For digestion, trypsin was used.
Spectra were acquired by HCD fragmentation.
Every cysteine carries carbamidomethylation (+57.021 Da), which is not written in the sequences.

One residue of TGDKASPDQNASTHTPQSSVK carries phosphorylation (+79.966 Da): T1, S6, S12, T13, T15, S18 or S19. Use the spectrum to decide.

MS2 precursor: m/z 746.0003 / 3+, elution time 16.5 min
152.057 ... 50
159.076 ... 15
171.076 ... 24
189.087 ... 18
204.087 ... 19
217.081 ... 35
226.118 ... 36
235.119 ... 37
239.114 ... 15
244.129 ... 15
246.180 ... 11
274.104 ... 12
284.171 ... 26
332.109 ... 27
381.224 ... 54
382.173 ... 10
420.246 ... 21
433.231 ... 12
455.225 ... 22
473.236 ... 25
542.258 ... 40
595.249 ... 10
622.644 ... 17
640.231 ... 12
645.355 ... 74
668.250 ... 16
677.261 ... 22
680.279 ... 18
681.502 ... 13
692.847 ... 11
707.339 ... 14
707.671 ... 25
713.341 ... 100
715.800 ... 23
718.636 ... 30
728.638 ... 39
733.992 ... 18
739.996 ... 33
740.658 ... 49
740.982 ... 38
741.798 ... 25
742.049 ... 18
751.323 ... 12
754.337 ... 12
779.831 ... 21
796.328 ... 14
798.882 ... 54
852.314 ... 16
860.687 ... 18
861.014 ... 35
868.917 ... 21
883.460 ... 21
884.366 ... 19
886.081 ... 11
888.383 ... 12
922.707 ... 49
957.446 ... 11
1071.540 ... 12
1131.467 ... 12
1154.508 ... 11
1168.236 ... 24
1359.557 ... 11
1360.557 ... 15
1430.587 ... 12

It is on S6, making the peptide TGDKAS[Phospho]PDQNASTHTPQSSVK. The evidence from b2 at 159.076, b3 at 274.104 and b5 at 473.236 fits S6 and not T1. Compatible with b6 at 640.231, y15++ at 798.882 and b8 at 852.314: S6. Not compatible: S12. A fit to b6 at 640.231, y15++ at 798.882 and b8 at 852.314 is obtained with S6 and not with T13.

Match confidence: confident, 99%
Peak labels: {"159.076": "b2", "246.180": "y2", "274.104": "b3", "420.246": "y4", "433.231": "y8-H2O++", "455.225": "b5-H2O", "473.236": "b5", "542.258": "b6-H3PO4", "640.231": "b6", "645.355": "y6", "677.261": "b13++", "692.847": "y13++", "713.341": "p-H3PO4+++", "739.996": "p-H2O+++", "754.337": "b8-H3PO4", "796.328": "b15++", "798.882": "y15++", "852.314": "b8", "868.917": "y17-H3PO4++", "883.460": "y8", "1071.540": "y10", "1154.508": "b12-H3PO4"}